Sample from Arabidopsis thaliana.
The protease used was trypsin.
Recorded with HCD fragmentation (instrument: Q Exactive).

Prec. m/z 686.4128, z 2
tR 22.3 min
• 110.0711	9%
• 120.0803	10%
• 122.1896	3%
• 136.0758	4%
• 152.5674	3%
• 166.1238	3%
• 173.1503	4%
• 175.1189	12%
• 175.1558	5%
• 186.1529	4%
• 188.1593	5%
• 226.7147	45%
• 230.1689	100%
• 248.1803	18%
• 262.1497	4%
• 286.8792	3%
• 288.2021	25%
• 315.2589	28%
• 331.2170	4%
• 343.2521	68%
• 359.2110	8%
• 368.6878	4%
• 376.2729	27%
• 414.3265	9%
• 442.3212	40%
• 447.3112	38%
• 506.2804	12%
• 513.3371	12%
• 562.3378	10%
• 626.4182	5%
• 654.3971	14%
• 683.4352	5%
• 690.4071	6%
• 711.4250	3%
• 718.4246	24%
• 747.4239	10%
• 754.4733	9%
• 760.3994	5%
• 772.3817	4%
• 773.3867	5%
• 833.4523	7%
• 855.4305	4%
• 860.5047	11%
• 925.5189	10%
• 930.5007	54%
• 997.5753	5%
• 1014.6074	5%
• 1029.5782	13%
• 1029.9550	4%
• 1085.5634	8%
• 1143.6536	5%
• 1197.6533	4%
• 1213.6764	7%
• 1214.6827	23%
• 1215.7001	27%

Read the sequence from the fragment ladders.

Precursor record: m/z 686.4128 | charge 2+ | neutral mass 1370.811 Da.

For the y series, read from the C-terminus and start from water plus a proton (19.018):
y1 376.2729: +357.2551 = K(+229.16)
y2 447.3112: +71.0383 = A
y3 562.3378: +115.0266 = a gap consistent with D
y? 718.4246: +156.0868 = a gap (could be R, or G + V, in either order)
y? 833.4523: +115.0277 = D
y? 930.5007: +97.0484 = P
y? 1029.5782: +99.0775 = V
From the final y ion to the whole peptide (MH+): 342.24 = L/I with the terminal +229.16

b series read N-terminus first; origin at a proton (1.007):
b1 343.2521: +342.2448 = L/I with the terminal +229.16
b2 442.3212: +99.0691 = V
b4 654.3971: +212.0759 = a gap (could be D + P, in either order)
b5 711.4250: +57.0279 = G
b7 925.5189: +214.0939 = a gap (could be D + V, in either order)
Last b ion to whole peptide (MH+, less water): 428.29 = a gap (could be A + K(+229.16), in either order)

Joining the ladders at b 711.4250 and y 562.3378: 99.06 = V

The steps fix [TMT6plex]-LVPDGV{115.0266}AK[TMT6plex], where a mass stands for residues that they leave open. L stands for leucine or isoleucine, which have the same mass.

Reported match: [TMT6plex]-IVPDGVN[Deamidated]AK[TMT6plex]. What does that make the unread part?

Gap 115.0266 -> N[Deamidated] (115.027)
Peptide mass: 1370.818 Da (calculated).

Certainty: 0.99
What each peak is: cleaved tag = 230.1689, b1 = 343.2521, y7 = 930.5007, b2 = 442.3212, y2 = 447.3112, a1 = 315.2589, y1 = 376.2729, y5 = 718.4246, b4 = 654.3971, y8 = 1029.5782, y8-H2O²⁺ = 506.2804, y3 = 562.3378, b7 = 925.5189, a2 = 414.3265, y6 = 833.4523, a5 = 683.4352, b5 = 711.4250